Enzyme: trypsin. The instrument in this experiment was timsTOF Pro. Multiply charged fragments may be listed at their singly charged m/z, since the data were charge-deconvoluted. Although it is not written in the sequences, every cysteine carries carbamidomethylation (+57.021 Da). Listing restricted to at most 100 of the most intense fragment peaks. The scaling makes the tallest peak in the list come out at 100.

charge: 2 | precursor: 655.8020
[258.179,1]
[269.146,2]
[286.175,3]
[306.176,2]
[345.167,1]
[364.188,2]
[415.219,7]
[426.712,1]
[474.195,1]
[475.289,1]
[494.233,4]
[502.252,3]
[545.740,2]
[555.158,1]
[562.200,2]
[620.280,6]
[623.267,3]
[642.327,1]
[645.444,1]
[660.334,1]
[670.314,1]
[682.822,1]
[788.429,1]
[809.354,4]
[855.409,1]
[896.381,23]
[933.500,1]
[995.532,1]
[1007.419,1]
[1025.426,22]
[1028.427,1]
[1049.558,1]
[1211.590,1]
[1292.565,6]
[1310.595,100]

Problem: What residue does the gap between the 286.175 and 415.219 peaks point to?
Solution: That is a gap of 129.044, so it matches glutamate (E) (residue mass 129.043).

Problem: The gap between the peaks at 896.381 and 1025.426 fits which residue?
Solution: A gap of 129.045 fits glutamate (E), residue mass 129.043.

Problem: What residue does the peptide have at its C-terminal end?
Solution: K (lysine).

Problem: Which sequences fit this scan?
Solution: AK[+86.0368]ESWEMDTK
Match confidence: good

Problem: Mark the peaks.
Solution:
494.233  y4+
623.267  y5+
809.354  y6+
896.381  y7+
1025.426  y8+
620.280  y9++
286.175  b2+
415.219  b3+
502.252  b4+
1007.419  y8-H2O+
269.146  b2-NH3+
670.314  b5-H2O+
258.179  a2+
1310.595  p+
562.200  int. WEMD